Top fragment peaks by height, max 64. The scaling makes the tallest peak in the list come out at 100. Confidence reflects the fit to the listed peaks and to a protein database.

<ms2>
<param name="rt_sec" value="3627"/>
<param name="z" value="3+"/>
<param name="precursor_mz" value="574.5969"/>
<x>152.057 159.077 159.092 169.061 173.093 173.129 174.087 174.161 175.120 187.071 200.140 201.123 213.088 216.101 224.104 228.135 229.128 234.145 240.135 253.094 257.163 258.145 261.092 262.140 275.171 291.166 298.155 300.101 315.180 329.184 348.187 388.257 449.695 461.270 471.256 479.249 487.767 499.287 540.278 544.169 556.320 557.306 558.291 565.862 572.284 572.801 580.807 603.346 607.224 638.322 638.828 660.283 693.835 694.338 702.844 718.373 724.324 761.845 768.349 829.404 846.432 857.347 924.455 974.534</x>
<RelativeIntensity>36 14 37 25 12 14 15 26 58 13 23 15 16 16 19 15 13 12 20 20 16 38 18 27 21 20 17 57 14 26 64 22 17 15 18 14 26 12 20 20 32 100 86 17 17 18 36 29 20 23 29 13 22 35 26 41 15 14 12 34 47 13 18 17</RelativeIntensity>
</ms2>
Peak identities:
mz,ion
275.171,y2 +QK
388.257,y3 +L
603.346,y5 +SQ
718.373,y6 +D
846.432,y7 +Q
974.534,y8 +K
487.767,y8²⁺
580.807,y9²⁺ +W
638.322,y10²⁺ +D
702.844,y11²⁺ +E
187.071,b2 +EG
257.163,y2-H2O
258.145,y2-NH3
499.287,y4-NH3
829.404,y7-NH3
479.249,y8-NH3²⁺
693.835,y11-H2O²⁺
169.061,b2-H2O
300.101,b3-H2O
544.169,b5-H2O
159.077,a2
261.092,int. ME
315.180,int. WK
329.184,int. SQL
159.092,imm. W
638.828,y10²⁺ isotope
694.338,y11-H2O²⁺ isotope
Candidate peptides: {"EGMEDWKQDSQLQK": "almost certain"}
PTMs: none; Formula: C72H112N20O27S; Monoisotopic mass: 1720.7726 Da; Precursor error: -2.2 ppm; Explained intensity: 44%; Backbone bonds with an ion: 10 of 13; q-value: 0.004; From protein: Zinc-alpha-2-glycoprotein (AZGP1, P25311); Protein's organism: Homo sapiens; Observed mass: 1720.769 Da; Cleavage: one end was not made by the enzyme; Stretches of unproven order: E1-G2, S10-Q11, Q13-K14

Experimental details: Organism of origin: Homo sapiens. Peptides were produced with trypsin as the protease. Instrument: Orbitrap Exploris 480, HCD.